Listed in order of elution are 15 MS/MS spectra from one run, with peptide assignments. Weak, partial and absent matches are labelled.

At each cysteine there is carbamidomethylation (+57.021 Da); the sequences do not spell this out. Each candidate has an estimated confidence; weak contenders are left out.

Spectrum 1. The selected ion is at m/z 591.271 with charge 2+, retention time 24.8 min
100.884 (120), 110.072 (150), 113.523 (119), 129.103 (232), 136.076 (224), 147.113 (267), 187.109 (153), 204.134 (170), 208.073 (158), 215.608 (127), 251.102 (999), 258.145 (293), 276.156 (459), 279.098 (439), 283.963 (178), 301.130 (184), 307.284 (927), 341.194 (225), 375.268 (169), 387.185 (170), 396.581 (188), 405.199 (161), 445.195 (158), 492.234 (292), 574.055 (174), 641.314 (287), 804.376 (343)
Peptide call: DYVYHYHGK
Probability correct: 0.90
Formula: C56H72N14O15
Calculated monoisotopic mass: 1180.5302 Da
Intensity explained: 50%
Cleavages seen: 6 of 8
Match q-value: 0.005
Fragment assignments:
100.884 120 ?
110.072 150 imm. H
113.523 119 ?
129.103 232 y1-H2O+
136.076 224 imm. Y
147.113 267 y1+
187.109 153 y2-NH3+
204.134 170 y2+
208.073 158 ?
215.608 127 ?
251.102 999 a2+
258.145 293 ?
276.156 459 ?
279.098 439 b2+
283.963 178 ?
301.130 184 int. YH
307.284 927 ?
341.194 225 y3+
375.268 169 ?
387.185 170 ?
396.581 188 ?
405.199 161 ?
445.195 158 ?
492.234 292 ?
574.055 174 ?
641.314 287 y5+
804.376 343 y6+

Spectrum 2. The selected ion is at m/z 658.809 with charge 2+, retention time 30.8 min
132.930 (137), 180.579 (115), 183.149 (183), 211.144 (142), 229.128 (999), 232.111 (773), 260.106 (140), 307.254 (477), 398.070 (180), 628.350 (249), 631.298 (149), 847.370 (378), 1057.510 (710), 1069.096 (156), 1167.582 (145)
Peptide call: CVPLSECPQAR
Probability correct: 0.85
Formula: C53H89N17O18S2
Calculated monoisotopic mass: 1315.6013 Da
Intensity explained: 70%
Cleavages seen: 3 of 10
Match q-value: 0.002
Fragment assignments:
132.930 137 ?
180.579 115 ?
183.149 183 int. PL-CO
211.144 142 int. PL
229.128 999 y2-NH3+
232.111 773 a2+
260.106 140 b2+
307.254 477 ?
398.070 180 ?
628.350 249 ?
631.298 149 y5+
847.370 378 y7+
1057.510 710 y9+
1069.096 156 ?
1167.582 145 ?

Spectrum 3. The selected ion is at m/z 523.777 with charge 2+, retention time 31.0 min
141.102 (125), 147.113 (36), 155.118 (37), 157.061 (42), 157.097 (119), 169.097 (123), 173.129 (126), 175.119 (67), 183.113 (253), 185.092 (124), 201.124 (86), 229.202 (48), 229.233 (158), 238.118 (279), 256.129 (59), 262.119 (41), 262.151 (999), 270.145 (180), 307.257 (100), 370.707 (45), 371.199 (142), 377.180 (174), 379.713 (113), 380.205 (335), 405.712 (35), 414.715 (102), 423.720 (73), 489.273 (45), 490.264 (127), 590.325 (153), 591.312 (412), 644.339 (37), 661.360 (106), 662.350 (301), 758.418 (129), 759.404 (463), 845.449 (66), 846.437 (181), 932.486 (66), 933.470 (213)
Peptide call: ISSPEAVTSR
Probability correct: 0.95
Formula: C43H75N13O17
Calculated monoisotopic mass: 1045.5404 Da
Intensity explained: 60%
Cleavages seen: 6 of 9
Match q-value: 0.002
Fragment assignments:
141.102 125 ?
147.113 36 ?
155.118 37 ?
157.061 42 ?
157.097 119 int. SP-CO
169.097 123 ?
173.129 126 a2+
175.119 67 y1+
183.113 253 b2-H2O+
185.092 124 int. SP
201.124 86 b2+
229.202 48 ?
229.233 158 ?
238.118 279 ?
256.129 59 ?
262.119 41 ?
262.151 999 y2+
270.145 180 b3-H2O+
307.257 100 ?
370.707 45 ?
371.199 142 y7-H2O++
377.180 174 ?
379.713 113 ?
380.205 335 y7++
405.712 35 ?
414.715 102 y8-H2O++
423.720 73 y8++
489.273 45 ?
490.264 127 ?
590.325 153 ?
591.312 412 ?
644.339 37 y6-H2O+
661.360 106 ?
662.350 301 y6+
758.418 129 ?
759.404 463 y7+
845.449 66 ?
846.437 181 y8+
932.486 66 ?
933.470 213 y9+

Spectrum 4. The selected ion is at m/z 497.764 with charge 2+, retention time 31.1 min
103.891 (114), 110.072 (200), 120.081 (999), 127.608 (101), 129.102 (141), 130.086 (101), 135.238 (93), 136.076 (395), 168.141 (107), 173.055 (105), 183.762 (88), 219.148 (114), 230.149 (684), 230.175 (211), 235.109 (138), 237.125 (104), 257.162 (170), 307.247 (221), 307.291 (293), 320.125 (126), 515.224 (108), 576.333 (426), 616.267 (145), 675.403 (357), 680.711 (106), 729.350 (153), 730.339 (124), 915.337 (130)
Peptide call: GDFVTTVQK
Probability correct: 0.75
Fragment assignments:
103.891 114 ?
110.072 200 ?
120.081 999 imm. F
127.608 101 ?
129.102 141 y1-H2O+
130.086 101 y1-NH3+
135.238 93 ?
136.076 395 ?
168.141 107 ?
173.055 105 b2+
183.762 88 ?
219.148 114 ?
230.149 684 ?
230.175 211 ?
235.109 138 ?
237.125 104 ?
257.162 170 y2-H2O+
307.247 221 ?
307.291 293 ?
320.125 126 b3+
515.224 108 ?
576.333 426 y5+
616.267 145 ?
675.403 357 y6+
680.711 106 ?
729.350 153 ?
730.339 124 ?
915.337 130 ?

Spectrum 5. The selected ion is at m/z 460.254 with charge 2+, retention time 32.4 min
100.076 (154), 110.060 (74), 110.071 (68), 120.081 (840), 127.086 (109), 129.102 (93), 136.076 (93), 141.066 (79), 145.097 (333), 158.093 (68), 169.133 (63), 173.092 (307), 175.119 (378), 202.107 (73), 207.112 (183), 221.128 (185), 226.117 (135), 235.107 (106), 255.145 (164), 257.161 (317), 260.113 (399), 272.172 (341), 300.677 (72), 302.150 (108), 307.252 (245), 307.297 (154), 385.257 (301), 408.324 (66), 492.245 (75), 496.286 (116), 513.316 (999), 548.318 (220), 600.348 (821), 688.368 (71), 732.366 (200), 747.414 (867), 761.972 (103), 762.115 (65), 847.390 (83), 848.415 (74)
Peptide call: ATFSPQIR
Probability correct: 0.75
Fragment assignments:
100.076 154 ?
110.060 74 ?
110.071 68 ?
120.081 840 imm. F
127.086 109 ?
129.102 93 ?
136.076 93 ?
141.066 79 ?
145.097 333 a2+
158.093 68 y1-NH3+
169.133 63 ?
173.092 307 b2+
175.119 378 y1+
202.107 73 ?
207.112 183 int. FS-CO
221.128 185 ?
226.117 135 int. PQ
235.107 106 int. FS
255.145 164 ?
257.161 317 y4++
260.113 399 ?
272.172 341 ?
300.677 72 y5++
302.150 108 b3-H2O+
307.252 245 ?
307.297 154 ?
385.257 301 ?
408.324 66 ?
492.245 75 ?
496.286 116 y4-NH3+
513.316 999 y4+
548.318 220 ?
600.348 821 y5+
688.368 71 ?
732.366 200 ?
747.414 867 y6+
761.972 103 ?
762.115 65 ?
847.390 83 ?
848.415 74 ?

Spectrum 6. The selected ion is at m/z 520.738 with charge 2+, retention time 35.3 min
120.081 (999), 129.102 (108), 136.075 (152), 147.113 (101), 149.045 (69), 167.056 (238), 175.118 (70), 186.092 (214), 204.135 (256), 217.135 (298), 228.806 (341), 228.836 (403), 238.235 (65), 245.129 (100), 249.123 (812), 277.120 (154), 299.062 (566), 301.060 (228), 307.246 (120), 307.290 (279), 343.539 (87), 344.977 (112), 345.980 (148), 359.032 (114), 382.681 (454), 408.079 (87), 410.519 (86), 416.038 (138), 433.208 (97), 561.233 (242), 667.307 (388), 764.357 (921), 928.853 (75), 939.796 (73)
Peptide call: FEPFSNDGK
Probability correct: 0.85
Formula: C47H65N11O16
Calculated monoisotopic mass: 1039.4611 Da
Intensity explained: 57%
Cleavages seen: 5 of 8
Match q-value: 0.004
Fragment assignments:
120.081 999 imm. F
129.102 108 y1-H2O+
136.075 152 ?
147.113 101 y1+
149.045 69 ?
167.056 238 ?
175.118 70 ?
186.092 214 ?
204.135 256 y2+
217.135 298 int. PF-CO
228.806 341 ?
228.836 403 ?
238.235 65 ?
245.129 100 int. PF
249.123 812 a2+
277.120 154 b2+
299.062 566 ?
301.060 228 ?
307.246 120 ?
307.290 279 ?
343.539 87 ?
344.977 112 ?
345.980 148 ?
359.032 114 ?
382.681 454 y7++
408.079 87 ?
410.519 86 ?
416.038 138 ?
433.208 97 y4+
561.233 242 int. PFSND
667.307 388 y6+
764.357 921 y7+
928.853 75 ?
939.796 73 ?

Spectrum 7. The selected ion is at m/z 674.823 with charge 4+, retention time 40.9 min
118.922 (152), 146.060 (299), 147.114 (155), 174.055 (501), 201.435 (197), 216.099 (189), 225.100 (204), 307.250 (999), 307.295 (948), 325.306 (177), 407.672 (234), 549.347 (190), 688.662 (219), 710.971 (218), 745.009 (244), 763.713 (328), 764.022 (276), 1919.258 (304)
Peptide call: no peptide assigned

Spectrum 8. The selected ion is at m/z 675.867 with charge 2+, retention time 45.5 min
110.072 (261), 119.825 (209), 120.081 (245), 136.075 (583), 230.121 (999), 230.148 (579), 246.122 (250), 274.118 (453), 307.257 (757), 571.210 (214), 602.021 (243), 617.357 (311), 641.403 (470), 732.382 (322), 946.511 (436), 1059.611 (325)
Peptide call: QYITIDGLGSGVK
Probability correct: 0.90
Formula: C60H99N15O20
Calculated monoisotopic mass: 1349.7191 Da
Intensity explained: 37%
Cleavages seen: 4 of 12
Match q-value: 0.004
Fragment assignments:
110.072 261 ?
119.825 209 ?
120.081 245 ?
136.075 583 imm. Y
230.121 999 ?
230.148 579 ?
246.122 250 ?
274.118 453 b2-H2O+
307.257 757 ?
571.210 214 ?
602.021 243 ?
617.357 311 y7+
641.403 470 ?
732.382 322 y8+
946.511 436 y10+
1059.611 325 y11+

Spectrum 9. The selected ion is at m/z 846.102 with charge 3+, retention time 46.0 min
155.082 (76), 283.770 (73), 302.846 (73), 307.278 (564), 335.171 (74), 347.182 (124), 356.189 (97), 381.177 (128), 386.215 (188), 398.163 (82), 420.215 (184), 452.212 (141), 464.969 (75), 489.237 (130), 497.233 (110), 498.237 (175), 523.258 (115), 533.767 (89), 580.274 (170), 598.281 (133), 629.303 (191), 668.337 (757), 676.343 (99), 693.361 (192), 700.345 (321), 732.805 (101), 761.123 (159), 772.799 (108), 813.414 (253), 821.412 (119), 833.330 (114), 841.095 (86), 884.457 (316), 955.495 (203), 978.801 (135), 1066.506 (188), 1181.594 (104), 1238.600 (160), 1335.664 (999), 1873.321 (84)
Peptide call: no confident match

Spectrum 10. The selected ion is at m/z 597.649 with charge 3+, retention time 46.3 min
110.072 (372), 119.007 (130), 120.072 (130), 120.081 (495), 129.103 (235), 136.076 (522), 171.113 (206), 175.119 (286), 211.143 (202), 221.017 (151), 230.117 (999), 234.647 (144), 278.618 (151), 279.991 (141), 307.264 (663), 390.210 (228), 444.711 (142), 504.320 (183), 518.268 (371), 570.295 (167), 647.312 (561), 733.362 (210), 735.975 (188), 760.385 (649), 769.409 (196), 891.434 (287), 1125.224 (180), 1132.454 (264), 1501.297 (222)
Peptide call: SKVEELTIMLEQSQR
Probability correct: 0.90
Formula: C75H131N21O27S
Calculated monoisotopic mass: 1789.9244 Da
Intensity explained: 22%
Cleavages seen: 5 of 14
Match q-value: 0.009
Fragment assignments:
110.072 372 ?
119.007 130 ?
120.072 130 ?
120.081 495 ?
129.103 235 ?
136.076 522 ?
171.113 206 ?
175.119 286 y1+
211.143 202 ?
221.017 151 ?
230.117 999 ?
234.647 144 ?
278.618 151 ?
279.991 141 ?
307.264 663 ?
390.210 228 y3+
444.711 142 ?
504.320 183 ?
518.268 371 y4+
570.295 167 ?
647.312 561 y5+
733.362 210 ?
735.975 188 ?
760.385 649 ?
769.409 196 b7-H2O+
891.434 287 y7+
1125.224 180 ?
1132.454 264 ?
1501.297 222 ?

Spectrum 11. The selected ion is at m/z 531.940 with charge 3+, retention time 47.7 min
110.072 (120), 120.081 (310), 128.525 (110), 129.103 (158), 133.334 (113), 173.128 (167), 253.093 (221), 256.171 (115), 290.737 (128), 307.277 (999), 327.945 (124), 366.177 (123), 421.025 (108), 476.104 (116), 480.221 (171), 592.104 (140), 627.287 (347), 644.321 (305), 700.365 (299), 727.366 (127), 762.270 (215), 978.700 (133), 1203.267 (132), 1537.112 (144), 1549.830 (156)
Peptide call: DHINFPGLGGDNPLK
Probability correct: 0.90
Formula: C71H108N20O22
Calculated monoisotopic mass: 1592.7947 Da
Intensity explained: 34%
Cleavages seen: 5 of 14
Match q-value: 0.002
Fragment assignments:
110.072 120 imm. H
120.081 310 imm. F
128.525 110 ?
129.103 158 y1-H2O+
133.334 113 ?
173.128 167 ?
253.093 221 b2+
256.171 115 ?
290.737 128 ?
307.277 999 ?
327.945 124 ?
366.177 123 b3+
421.025 108 ?
476.104 116 ?
480.221 171 b4+
592.104 140 ?
627.287 347 b5+
644.321 305 ?
700.365 299 y7+
727.366 127 ?
762.270 215 ?
978.700 133 ?
1203.267 132 ?
1537.112 144 ?
1549.830 156 ?

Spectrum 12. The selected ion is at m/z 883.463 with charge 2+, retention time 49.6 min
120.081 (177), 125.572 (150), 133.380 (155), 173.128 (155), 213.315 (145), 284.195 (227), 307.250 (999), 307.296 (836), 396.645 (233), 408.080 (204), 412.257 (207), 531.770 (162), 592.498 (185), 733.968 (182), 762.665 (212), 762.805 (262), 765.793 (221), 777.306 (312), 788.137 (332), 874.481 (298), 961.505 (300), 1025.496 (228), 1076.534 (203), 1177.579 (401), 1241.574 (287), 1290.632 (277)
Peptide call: IGIQLTDSPYVVASM[Oxidation]R
Probability correct: 0.70
Fragment assignments:
120.081 177 ?
125.572 150 ?
133.380 155 ?
173.128 155 ?
213.315 145 ?
284.195 227 b3+
307.250 999 ?
307.296 836 ?
396.645 233 ?
408.080 204 ?
412.257 207 b4+
531.770 162 ?
592.498 185 ?
733.968 182 ?
762.665 212 ?
762.805 262 ?
765.793 221 ?
777.306 312 ?
788.137 332 ?
874.481 298 y8-CH4SO+
961.505 300 y9-CH4SO+
1025.496 228 y9+
1076.534 203 y10-CH4SO+
1177.579 401 y11-CH4SO+
1241.574 287 y11+
1290.632 277 ?

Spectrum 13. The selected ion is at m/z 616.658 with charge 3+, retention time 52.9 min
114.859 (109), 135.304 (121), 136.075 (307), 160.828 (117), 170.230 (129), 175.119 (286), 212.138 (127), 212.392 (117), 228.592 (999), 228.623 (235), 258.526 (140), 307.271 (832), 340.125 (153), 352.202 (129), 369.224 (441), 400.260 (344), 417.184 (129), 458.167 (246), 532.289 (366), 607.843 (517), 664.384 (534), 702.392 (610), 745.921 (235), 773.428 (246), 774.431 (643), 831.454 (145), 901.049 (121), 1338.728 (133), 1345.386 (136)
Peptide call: EGNGYINVSDLREILR
Probability correct: 0.90
Formula: C79H130N24O27
Calculated monoisotopic mass: 1846.9537 Da
Intensity explained: 37%
Cleavages seen: 7 of 15
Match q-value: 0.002
Fragment assignments:
114.859 109 ?
135.304 121 ?
136.075 307 imm. Y
160.828 117 ?
170.230 129 ?
175.119 286 y1+
212.138 127 ?
212.392 117 ?
228.592 999 ?
228.623 235 ?
258.526 140 ?
307.271 832 ?
340.125 153 b4-H2O+
352.202 129 ?
369.224 441 ?
400.260 344 y6++
417.184 129 ?
458.167 246 ?
532.289 366 ?
607.843 517 y10++
664.384 534 y11++
702.392 610 ?
745.921 235 y12++
773.428 246 ?
774.431 643 y13++
831.454 145 y14++
901.049 121 ?
1338.728 133 ?
1345.386 136 ?

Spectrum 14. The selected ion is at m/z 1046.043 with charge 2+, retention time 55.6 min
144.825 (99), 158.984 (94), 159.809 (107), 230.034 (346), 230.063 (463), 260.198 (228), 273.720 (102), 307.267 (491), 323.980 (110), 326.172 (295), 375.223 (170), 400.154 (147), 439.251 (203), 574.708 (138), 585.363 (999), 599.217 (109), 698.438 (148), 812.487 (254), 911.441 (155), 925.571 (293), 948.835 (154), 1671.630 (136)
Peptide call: TSMGTGSDSQTIINLPIDLK
Probability correct: 0.90
Formula: C88H151N23O33S
Calculated monoisotopic mass: 2090.0565 Da
Intensity explained: 46%
Cleavages seen: 6 of 19
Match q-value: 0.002
Fragment assignments:
144.825 99 ?
158.984 94 ?
159.809 107 ?
230.034 346 ?
230.063 463 ?
260.198 228 y2+
273.720 102 ?
307.267 491 ?
323.980 110 ?
326.172 295 int. PID
375.223 170 y3+
400.154 147 ?
439.251 203 ?
574.708 138 ?
585.363 999 y5+
599.217 109 ?
698.438 148 y6+
812.487 254 y7+
911.441 155 ?
925.571 293 y8+
948.835 154 ?
1671.630 136 ?

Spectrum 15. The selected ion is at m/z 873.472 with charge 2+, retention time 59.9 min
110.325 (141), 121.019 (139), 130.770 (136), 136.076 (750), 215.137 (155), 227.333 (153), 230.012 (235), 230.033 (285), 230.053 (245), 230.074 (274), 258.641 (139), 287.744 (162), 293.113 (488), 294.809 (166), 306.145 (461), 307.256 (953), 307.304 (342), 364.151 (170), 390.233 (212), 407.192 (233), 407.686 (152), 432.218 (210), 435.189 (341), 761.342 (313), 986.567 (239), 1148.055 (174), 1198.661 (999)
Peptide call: AAYELPDGAELLLGSVK
Probability correct: 0.80
Fragment assignments:
110.325 141 ?
121.019 139 ?
130.770 136 ?
136.076 750 imm. Y
215.137 155 ?
227.333 153 ?
230.012 235 ?
230.033 285 ?
230.053 245 ?
230.074 274 ?
258.641 139 ?
287.744 162 ?
293.113 488 ?
294.809 166 ?
306.145 461 b3+
307.256 953 ?
307.304 342 ?
364.151 170 int. AYE
390.233 212 y4+
407.192 233 a4+
407.686 152 ?
432.218 210 ?
435.189 341 b4+
761.342 313 ?
986.567 239 ?
1148.055 174 ?
1198.661 999 y12+

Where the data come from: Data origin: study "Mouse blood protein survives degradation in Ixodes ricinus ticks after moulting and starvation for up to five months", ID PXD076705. The sample originates from Ixodes ricinus. The study asks whether mouse blood proteins taken up by Ixodes ricinus larvae persist through moulting into nymphs and during later starvation, which is relevant to alpha-Gal sensitisation by ticks. Larvae were fed on mice and moulted into nymphs, and pooled nymphs were analysed at 0, 10 and 20 weeks of starvation. Unfed larvae served as the negative control. Recorded for this sample: material: whole tick protein extract (pooled ticks). Proteins were cut into peptides with trypsin. Fragment spectra were generated by HCD and measured on Q Exactive HF.